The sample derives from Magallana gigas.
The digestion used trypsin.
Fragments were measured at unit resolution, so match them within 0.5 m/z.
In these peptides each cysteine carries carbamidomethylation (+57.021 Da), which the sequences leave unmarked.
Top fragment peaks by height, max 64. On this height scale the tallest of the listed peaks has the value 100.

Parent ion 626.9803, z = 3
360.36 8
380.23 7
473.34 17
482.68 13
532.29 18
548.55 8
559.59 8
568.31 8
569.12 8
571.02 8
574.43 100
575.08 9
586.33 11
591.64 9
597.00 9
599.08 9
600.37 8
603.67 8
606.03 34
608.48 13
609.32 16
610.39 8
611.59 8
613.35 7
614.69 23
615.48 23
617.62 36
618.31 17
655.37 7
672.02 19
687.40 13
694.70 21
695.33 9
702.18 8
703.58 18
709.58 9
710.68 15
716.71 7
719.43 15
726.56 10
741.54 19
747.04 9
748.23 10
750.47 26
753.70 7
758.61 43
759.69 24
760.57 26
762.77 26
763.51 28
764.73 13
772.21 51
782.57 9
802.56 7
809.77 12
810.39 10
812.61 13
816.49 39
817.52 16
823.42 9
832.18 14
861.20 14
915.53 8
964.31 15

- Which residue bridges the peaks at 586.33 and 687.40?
  The interval measures 101.07 and matches threonine (T), residue mass 101.05.

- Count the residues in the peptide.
  The peptide is 17 residues long.

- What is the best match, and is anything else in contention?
  TDYPAACNAVETILVNK
Probability: 0.99
Could also be: none found

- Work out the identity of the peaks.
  {"y3": 360.36, "y4": 473.34, "y5": 586.33, "y6": 687.40, "y7": 816.49, "y8": 915.53, "y13^2": 702.18, "y14^2": 750.47, "y15^2": 832.18, "b3": 380.23, "b9": 964.31, "b9^2": 482.68, "b10^2": 532.29, "b11^2": 597.00, "b14^2": 760.57, "y5-H2O": 568.31, "y7+i": 817.52}

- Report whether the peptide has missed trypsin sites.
  No.

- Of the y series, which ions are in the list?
  y3, y4, y5, y6, y7, y8, y13, y14 and y15.

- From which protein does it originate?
  Delta-1-pyrroline-5-carboxylate synthase (A0A8W8IKS0), residues 610 to 626; number of other genes with the same peptide: 2.